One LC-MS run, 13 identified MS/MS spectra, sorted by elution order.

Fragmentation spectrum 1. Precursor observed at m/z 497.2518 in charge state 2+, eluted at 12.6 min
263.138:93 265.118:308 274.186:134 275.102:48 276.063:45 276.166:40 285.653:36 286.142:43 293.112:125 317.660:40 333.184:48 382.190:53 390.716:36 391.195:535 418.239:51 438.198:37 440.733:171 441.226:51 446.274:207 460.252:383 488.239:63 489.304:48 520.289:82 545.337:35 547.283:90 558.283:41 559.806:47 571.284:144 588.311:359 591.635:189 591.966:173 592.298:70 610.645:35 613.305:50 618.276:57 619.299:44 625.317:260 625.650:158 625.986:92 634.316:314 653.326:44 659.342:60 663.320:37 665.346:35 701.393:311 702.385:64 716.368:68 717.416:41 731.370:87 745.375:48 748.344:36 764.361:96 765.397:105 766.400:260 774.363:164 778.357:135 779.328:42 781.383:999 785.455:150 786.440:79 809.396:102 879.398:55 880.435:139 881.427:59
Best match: EYLQGEVR - 99%
Error: -3.7 ppm | Backbone bonds with an ion: 4 of 7 | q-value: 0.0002
Interpreted peaks: a2 = 265.118 | y2 = 274.186 | b2-H2O = 275.102 | y5-H2O 2+ = 285.653 | y5-NH3 2+ = 286.142 | b2 = 293.112 | y4 = 460.252 | y5-NH3 = 571.284 | y5 = 588.311 | y6 = 701.393

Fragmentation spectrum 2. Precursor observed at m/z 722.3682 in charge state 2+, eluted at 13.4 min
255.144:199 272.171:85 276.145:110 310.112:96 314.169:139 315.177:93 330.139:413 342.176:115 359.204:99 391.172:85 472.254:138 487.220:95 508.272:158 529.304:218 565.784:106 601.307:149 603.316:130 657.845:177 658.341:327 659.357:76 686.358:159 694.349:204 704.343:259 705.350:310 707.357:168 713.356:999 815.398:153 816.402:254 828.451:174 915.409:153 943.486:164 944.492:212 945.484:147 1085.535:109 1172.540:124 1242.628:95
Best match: ESNREGLEGISPR - 90%
Error: +7.3 ppm | Backbone bonds with an ion: 7 of 12 | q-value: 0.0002
Interpreted peaks: y2-NH3 = 255.144 | y2 = 272.171 | y3-NH3 = 342.176 | y3 = 359.204 | b4 = 487.220 | y5 = 529.304 | y12 2+ = 657.845 | y6 = 658.341 | parent-H2O 2+ = 713.356 | y8 = 828.451 | b8 = 915.409 | b10 = 1085.535 | b11 = 1172.540

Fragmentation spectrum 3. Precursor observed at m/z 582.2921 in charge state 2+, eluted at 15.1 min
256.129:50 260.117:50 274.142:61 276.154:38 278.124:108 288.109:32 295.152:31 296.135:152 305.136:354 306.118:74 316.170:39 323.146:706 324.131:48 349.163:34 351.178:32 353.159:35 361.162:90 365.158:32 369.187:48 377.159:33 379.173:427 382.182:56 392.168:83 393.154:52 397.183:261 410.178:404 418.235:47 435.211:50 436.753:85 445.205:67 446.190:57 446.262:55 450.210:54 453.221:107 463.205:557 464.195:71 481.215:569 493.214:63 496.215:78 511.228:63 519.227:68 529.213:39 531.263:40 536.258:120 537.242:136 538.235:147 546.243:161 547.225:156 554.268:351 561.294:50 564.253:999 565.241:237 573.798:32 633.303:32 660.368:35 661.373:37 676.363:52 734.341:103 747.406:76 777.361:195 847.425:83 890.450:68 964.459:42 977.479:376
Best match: SVSLTDDGIEK - 90%
Error: -1.8 ppm | Backbone bonds with an ion: 6 of 10 | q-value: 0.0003 | Protein match: Protein translocase subunit SecA (secA, Q1D1H8) | Organism: Myxococcus xanthus
Interpreted peaks: b3-H2O = 256.129 | b3 = 274.142 | y2 = 276.154 | y4 = 446.262 | y5 = 561.294 | y7 = 777.361 | y8 = 890.450 | y9 = 977.479

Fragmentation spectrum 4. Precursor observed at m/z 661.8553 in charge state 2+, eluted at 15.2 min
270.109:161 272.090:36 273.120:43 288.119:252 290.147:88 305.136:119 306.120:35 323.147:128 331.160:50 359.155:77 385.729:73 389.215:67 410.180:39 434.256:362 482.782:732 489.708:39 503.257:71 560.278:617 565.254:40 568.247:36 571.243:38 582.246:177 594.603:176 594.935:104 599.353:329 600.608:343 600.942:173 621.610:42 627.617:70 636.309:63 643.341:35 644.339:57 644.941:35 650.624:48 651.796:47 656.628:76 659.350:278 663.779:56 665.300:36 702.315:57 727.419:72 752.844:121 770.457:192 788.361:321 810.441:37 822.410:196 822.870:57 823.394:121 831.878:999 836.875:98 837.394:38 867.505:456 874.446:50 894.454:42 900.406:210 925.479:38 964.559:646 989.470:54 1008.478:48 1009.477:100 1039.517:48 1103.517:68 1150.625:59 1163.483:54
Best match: ATDAPPPVQASIR - 90%
Error: -2.2 ppm | Backbone bonds with an ion: 5 of 12 | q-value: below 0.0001 | Protein match: TIGR02270 family protein (MXAN_2095, Q1DAK0) | Organism: Myxococcus xanthus
Interpreted peaks: b3-H2O = 270.109 | b3 = 288.119 | a4 = 331.160 | b4 = 359.155 | y7 2+ = 385.729 | y8 2+ = 434.256 | y9 2+ = 482.782 | y7 = 770.457 | y8 = 867.505 | y9 = 964.559 | y11 = 1150.625

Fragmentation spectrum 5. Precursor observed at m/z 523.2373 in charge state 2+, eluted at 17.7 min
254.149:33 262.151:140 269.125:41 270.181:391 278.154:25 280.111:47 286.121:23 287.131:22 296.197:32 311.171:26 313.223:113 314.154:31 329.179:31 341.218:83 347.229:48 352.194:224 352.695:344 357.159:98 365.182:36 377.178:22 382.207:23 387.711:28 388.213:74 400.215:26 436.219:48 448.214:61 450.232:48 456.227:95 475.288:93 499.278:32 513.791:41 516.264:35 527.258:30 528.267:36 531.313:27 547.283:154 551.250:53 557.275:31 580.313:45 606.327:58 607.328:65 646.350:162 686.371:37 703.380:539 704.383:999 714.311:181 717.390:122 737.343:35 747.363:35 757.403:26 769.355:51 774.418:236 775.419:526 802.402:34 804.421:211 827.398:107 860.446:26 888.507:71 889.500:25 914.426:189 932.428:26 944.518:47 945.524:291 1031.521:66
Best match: MSIYDASMK - 90%
Error: -1.9 ppm | Backbone bonds with an ion: 7 of 8 | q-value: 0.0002
Interpreted peaks: y2 = 278.154 | b3-H2O = 314.154 | y3 = 365.182 | y4 = 436.219 | y5 = 551.250 | y6 = 714.311 | y7 = 827.398 | y8 = 914.426
Probably mixed in: VGIAPMGAVTK (2+, m/z 522.30): b3 = 270.181 | b4 = 341.218 | y3 = 347.229 | y5 = 475.288 | y6 = 606.327 | y7 = 703.380 | y8 = 774.418 | y10 = 944.518

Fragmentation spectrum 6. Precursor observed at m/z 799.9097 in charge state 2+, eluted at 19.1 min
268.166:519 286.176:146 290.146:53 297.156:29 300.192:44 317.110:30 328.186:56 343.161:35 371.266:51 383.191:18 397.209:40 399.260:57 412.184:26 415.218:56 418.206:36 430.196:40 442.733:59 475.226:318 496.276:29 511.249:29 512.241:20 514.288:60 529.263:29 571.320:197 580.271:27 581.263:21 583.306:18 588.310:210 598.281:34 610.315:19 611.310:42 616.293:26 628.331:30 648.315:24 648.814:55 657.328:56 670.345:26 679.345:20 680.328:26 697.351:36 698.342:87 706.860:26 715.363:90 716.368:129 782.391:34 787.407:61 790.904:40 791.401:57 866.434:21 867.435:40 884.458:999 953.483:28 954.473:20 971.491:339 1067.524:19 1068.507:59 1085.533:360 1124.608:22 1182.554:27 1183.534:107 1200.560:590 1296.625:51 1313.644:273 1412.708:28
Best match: VSVLDNSPAQLGQDR - 99%
Error: -0.7 ppm | Backbone bonds with an ion: 12 of 14 | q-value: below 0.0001
Interpreted peaks: b3-H2O = 268.166 | b3 = 286.176 | y2 = 290.146 | int(PAQ) = 297.156 | int(SVL) = 300.192 | int(DNS) = 317.110 | int(VLD) = 328.186 | int(LDN) = 343.161 | a4 = 371.266 | b4 = 399.260 | int(SVLD) = 415.218 | y3 = 418.206 | int(LDNS) = 430.196 | y8 2+ = 442.733 | y4 = 475.226 | b5-H2O = 496.276 | b5 = 514.288 | y5 = 588.310 | b6-H2O = 610.315 | b6 = 628.331 | y12-H2O 2+ = 648.315 | y12-NH3 2+ = 648.814 | y12 2+ = 657.328 | b7-H2O = 697.351 | b7-NH3 = 698.342 | y13 2+ = 706.860 | b7 = 715.363 | y6 = 716.368 | y7 = 787.407 | parent-H2O 2+ = 790.904 | parent-NH3 2+ = 791.401 | b9-NH3 = 866.434 | y8-NH3 = 867.435 | y8 = 884.458 | y9-H2O = 953.483 | y9-NH3 = 954.473 | y9 = 971.491 | y10-H2O = 1067.524 | y10-NH3 = 1068.507 | y10 = 1085.533 | y11-H2O = 1182.554 | y11-NH3 = 1183.534 | y11 = 1200.560 | y12-NH3 = 1296.625 | y12 = 1313.644 | y13 = 1412.708

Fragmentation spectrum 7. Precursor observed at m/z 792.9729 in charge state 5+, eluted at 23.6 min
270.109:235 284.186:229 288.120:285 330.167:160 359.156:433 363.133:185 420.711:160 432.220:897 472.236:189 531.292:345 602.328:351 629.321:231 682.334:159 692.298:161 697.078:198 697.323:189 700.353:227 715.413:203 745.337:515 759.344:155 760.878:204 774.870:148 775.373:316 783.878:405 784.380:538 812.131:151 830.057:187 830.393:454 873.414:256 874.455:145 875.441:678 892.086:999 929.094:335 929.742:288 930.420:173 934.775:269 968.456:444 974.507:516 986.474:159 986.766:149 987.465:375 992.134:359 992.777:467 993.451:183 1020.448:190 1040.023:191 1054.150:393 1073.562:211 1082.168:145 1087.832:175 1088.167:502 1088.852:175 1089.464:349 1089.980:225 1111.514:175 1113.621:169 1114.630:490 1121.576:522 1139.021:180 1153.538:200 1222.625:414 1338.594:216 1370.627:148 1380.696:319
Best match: VEIDTAATGEATQGEIVVHGHNVMMGYYNKPEENEK - 90%
Error: -0.6 ppm | Backbone bonds with an ion: 14 of 35 | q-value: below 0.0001 | Protein match: Long-chain fatty acid--CoA ligase (HNV28_18650, A0A7Y4IJE0) | Organism: Myxococcus xanthus
Interpreted peaks: int(DTA-H2O) = 270.109 | int(DTA) = 288.120 | int(IDT) = 330.167 | int(DTAA) = 359.156 | b6 = 629.321 | b7-H2O = 682.334 | b7 = 700.353 | y6 = 745.337 | y19 3+ = 759.344 | y21 3+ = 830.057 | y21 3+ isotope = 830.393 | y7 = 873.414 | y23 3+ = 892.086 | y24 3+ = 934.775 | y25 3+ = 968.456 | b10 = 987.465 | b28 3+ = 992.134 | y17 2+ = 1020.448 | y28 3+ = 1054.150 | y29 3+ = 1087.832 | y29 3+ isotope = 1088.167 | y30 3+ = 1111.514 | y11 = 1370.627

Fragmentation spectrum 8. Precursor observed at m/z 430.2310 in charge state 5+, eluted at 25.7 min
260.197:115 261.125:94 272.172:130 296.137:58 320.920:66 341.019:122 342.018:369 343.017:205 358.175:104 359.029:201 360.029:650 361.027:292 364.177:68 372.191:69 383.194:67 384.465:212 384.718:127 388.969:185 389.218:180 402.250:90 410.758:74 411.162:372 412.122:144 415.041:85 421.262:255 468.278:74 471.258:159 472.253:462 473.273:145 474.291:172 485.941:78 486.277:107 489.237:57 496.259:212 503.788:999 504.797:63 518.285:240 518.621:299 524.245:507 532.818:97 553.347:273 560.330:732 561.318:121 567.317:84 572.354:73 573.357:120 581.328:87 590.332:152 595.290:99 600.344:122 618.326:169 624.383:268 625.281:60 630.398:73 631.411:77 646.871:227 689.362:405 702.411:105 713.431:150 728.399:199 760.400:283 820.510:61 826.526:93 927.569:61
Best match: SHADLAPYIDHTLLKPEAR - 99%
Error: +0.7 ppm | Backbone bonds with an ion: 13 of 18 | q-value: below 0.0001 | Protein match: Deoxyribose-phosphate aldolase (deoC, A0A7Y4IIG1) | Organism: Myxococcus xanthus
Interpreted peaks: b3 = 296.137 | y3-NH3 = 358.175 | b4 = 411.162 | y4 = 472.253 | y12 3+ = 485.941 | y12 3+ isotope = 486.277 | int(PYID) = 489.237 | y13 3+ = 518.285 | y13 3+ isotope = 518.621 | b5 = 524.245 | y9 2+ = 532.818 | y10-H2O 2+ = 581.328 | y10 2+ = 590.332 | b6 = 595.290 | y5 = 600.344 | y11 2+ = 646.871 | y6 = 713.431 | y12 2+ = 728.399 | y7 = 826.526 | y8 = 927.569

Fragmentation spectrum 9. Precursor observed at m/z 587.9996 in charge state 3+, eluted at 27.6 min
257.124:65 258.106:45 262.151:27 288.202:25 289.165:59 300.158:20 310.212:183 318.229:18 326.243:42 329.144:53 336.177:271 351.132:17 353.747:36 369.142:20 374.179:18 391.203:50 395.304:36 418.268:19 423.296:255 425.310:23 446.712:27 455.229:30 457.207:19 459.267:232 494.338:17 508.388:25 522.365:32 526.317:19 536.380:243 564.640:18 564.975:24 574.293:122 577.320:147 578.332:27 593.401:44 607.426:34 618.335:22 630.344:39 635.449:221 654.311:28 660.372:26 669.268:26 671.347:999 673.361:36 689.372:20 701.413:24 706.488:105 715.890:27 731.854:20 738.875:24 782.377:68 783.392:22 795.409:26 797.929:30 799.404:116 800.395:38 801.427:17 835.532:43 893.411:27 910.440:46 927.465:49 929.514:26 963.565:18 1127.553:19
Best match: PIVLIVAEQQPDGNLR - 99%
Error: -0.9 ppm | Backbone bonds with an ion: 11 of 15 | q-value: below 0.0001
Interpreted peaks: int(QQ) = 257.124 | int(EQ) = 258.106 | y2 = 288.202 | int(VAE) = 300.158 | b3 = 310.212 | int(IVL) = 326.243 | int(AEQ) = 329.144 | y6 2+ = 336.177 | y7-H2O 2+ = 391.203 | a4 = 395.304 | b4 = 423.296 | int(VLIV) = 425.310 | y8-H2O 2+ = 455.229 | int(AEQQ) = 457.207 | y4 = 459.267 | a5 = 508.388 | b5 = 536.380 | y5 = 574.293 | b6 = 635.449 | y6 = 671.347 | b7 = 706.488 | y7-NH3 = 782.377 | y7 = 799.404 | b8 = 835.532 | y8-NH3 = 910.440 | y8 = 927.465 | y10 = 1127.553

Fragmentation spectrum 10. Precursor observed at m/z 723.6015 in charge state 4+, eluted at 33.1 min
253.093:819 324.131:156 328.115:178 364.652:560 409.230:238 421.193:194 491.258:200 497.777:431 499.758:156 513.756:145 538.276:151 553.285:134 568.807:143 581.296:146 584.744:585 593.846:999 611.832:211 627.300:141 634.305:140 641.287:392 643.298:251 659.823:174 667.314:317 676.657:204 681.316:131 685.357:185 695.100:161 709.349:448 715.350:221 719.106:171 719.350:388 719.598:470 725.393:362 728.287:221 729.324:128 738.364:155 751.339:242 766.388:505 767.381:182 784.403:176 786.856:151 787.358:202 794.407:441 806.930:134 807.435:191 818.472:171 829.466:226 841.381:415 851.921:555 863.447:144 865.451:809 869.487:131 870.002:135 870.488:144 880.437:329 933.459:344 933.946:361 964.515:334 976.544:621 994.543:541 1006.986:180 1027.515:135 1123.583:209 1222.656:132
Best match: DHAGKLEQFYDGIVGC[Carbamidomethyl]HVVVEEPHR - 99%
Error: -1.8 ppm | Backbone bonds with an ion: 15 of 24 | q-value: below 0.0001
Interpreted peaks: b2 = 253.093 | b3 = 324.131 | y3 = 409.230 | b9 2+ = 513.756 | y4 = 538.276 | b17 3+ = 643.298 | y11 2+ = 659.823 | y5 = 667.314 | b12 2+ = 681.316 | y12 2+ = 709.349 | parent-H2O 4+ = 719.106 | parent-NH3 4+ = 719.350 | parent-NH3 4+ isotope = 719.598 | y6 = 766.388 | y14 2+ = 794.407 | y15 2+ = 851.921 | y7 = 865.451 | y23 3+ = 880.437 | y16 2+ = 933.459 | y8 = 964.515 | y17 2+ = 1006.986
Probably mixed in: RMMGHDLPDDLYGAVVEPLGHVSAASR (4+, m/z 724.11): y5 = 491.258 | y8 = 784.403 | b7 = 841.381 | y10 = 994.543 | y11 = 1123.583 | y12 = 1222.656

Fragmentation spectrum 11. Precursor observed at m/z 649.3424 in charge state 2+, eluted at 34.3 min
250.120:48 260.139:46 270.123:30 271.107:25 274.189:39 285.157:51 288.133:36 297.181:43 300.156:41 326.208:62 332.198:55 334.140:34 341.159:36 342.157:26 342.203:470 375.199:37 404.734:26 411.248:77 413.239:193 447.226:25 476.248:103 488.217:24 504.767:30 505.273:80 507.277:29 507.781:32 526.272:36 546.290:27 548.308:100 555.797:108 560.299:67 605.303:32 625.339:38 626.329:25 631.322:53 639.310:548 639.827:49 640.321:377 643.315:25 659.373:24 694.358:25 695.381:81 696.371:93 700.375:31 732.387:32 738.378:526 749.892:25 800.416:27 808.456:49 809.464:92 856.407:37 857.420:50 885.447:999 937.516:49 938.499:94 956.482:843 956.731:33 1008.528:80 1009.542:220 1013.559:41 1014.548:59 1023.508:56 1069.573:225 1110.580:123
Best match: DLLAFVYTEAR - 99%
Error: -0.9 ppm | Backbone bonds with an ion: 7 of 10 | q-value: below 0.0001
Interpreted peaks: int(LAF) = 332.198 | b3 = 342.203 | y3 = 375.199 | b4 = 413.239 | y4 = 476.248 | y5 = 639.310 | b6 = 659.373 | y6 = 738.378 | y7 = 885.447 | y8 = 956.482 | y9 = 1069.573

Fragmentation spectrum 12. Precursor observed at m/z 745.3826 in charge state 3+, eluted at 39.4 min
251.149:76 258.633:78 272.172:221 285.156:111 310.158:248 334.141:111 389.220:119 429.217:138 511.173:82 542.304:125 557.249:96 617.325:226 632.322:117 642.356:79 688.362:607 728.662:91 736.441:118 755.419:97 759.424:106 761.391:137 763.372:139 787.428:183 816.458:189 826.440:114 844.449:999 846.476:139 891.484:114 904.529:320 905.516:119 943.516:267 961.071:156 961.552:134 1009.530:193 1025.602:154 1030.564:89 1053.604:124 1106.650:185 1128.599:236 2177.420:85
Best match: GFETATVSEALGQVGVALDVDR - 90%
Error: +1.5 ppm | Backbone bonds with an ion: 8 of 21 | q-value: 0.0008
Interpreted peaks: int(GQV) = 285.156 | b3 = 334.141 | y3 = 389.220 | y5 = 617.325 | y6 = 688.362 | y7 = 787.428 | y8-H2O = 826.440 | y8 = 844.449 | y18-H2O 2+ = 891.484 | y9 = 943.516 | y11 = 1128.599

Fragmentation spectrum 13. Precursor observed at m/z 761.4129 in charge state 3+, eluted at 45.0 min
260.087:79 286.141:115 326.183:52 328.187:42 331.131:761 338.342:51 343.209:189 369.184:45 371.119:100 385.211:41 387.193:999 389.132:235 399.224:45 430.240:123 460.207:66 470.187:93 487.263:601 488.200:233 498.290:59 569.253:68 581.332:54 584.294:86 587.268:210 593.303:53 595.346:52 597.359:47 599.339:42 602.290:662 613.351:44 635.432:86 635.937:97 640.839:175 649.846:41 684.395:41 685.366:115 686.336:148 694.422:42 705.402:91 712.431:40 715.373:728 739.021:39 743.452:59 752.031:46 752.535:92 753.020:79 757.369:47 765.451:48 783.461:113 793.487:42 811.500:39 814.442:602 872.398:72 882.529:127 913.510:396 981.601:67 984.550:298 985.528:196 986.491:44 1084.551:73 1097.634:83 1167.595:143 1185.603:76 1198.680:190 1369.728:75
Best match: SDGEVVVADLVTLAVVLDGSPAR - 99%
Error: +0.1 ppm | Backbone bonds with an ion: 17 of 22 | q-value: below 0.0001
Interpreted peaks: b3 = 260.087 | int(GEV) = 286.141 | y3-NH3 = 326.183 | int(EVV) = 328.187 | y3 = 343.209 | b4-H2O = 371.119 | int(GEVV) = 385.211 | b4 = 389.132 | int(VADL) = 399.224 | y4 = 430.240 | a5 = 460.207 | b5-H2O = 470.187 | y5 = 487.263 | b5 = 488.200 | b6-H2O = 569.253 | b6 = 587.268 | y6 = 602.290 | b7 = 686.336 | y7 = 715.373 | b8 = 757.369 | y8 = 814.442 | b9 = 872.398 | y9 = 913.510 | y10 = 984.550 | b11 = 1084.551 | y11 = 1097.634 | b12-H2O = 1167.595 | b12 = 1185.603 | y12 = 1198.680 | b14 = 1369.728

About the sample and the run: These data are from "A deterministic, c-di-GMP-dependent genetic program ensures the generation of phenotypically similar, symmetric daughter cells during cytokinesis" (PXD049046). Organism(s): Myxococcus xanthus. Cells with biotin 100 µM and cephalexin 35 µg/ml for 4 h; RIPA lysis, streptavidin bead enrichment, on-bead trypsin digest, C18 desalting; nanoLC C18 40 min gradient, Orbitrap Exploris 480, data-dependent acquisition. Experimental condition: material: cells; treatment: biotin 100 µM and cephalexin 35 µg/ml; time: 4 h; medium: 1% CTT liquid medium; extract: streptavidin enrichment of biotinylated proteins, on-bead tryptic digest. The enzyme used for digestion was trypsin. The peptide ions were fragmented by HCD; the mass spectrometer was Orbitrap Exploris 480.